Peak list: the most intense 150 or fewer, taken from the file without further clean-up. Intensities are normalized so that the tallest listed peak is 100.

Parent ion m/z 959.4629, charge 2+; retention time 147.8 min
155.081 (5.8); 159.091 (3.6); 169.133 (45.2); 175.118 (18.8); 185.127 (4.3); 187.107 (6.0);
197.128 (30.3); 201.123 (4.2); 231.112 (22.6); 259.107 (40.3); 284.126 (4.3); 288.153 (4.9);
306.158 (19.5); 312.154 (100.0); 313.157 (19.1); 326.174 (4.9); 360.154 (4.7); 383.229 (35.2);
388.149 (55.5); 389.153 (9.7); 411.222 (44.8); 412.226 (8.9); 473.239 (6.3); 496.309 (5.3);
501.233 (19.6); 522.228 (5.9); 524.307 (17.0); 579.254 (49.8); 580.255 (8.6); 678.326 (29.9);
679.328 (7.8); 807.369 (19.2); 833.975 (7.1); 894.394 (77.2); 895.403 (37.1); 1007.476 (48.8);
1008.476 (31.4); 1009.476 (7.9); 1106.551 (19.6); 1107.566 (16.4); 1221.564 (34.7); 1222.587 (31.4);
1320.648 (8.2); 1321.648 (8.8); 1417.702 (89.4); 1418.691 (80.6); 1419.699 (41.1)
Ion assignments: 175.118 y1 | 306.158 y2 | 522.228 y4 | 579.254 y5 | 678.326 y6 | 807.369 y7 | 894.394 y8 | 1007.476 y9 | 1106.551 y10 | 1221.564 y11 | 1320.648 y12 | 1417.702 y13 | 259.107 b2 | 388.149 b3 | 501.233 b4 | 1222.587 b11-H2O | 1321.648 b12-H2O | 231.112 a2 | 360.154 a3 | 473.239 a4 | 169.133 PV-CO internal | 197.128 PV internal | 201.123 IS internal | 312.154 PVD internal | 411.222 PVDV internal | 524.307 PVDVI internal | 313.157 PVD internal 13C | 389.153 b3 13C | 412.226 PVDV internal 13C | 580.255 y5 13C | 679.328 y6 13C | 895.403 y8 13C | 1008.476 y9 13C | 1009.476 y9 13C2
ID: (-17.03)-QFELPVDVISEVGSEMR
Match probability: 99%
Also possible: none
PTMs: cyclisation to pyroglutamate on the N-terminus
Elemental formula: C84H132N20O29S
Theoretical neutral mass: 1916.9190 Da
Intensity explained: 82%
Cleavages seen: 14 of 16
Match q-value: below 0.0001
Protein: Glutamine--fructose-6-phosphate aminotransferase [isomerizing] (glmS, Q5LL87)
Location: 316-332
Precursor neutral mass: 1916.911 Da

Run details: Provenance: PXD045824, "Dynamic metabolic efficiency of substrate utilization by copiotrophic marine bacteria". The study's record names Alteromonas macleodii and Ruegeria pomeroyi DSS-3. Sample conditions: strain: DSS-3; material: cells; medium: acetate. Digest: trypsin. Instrument of acquisition: Orbitrap Fusion.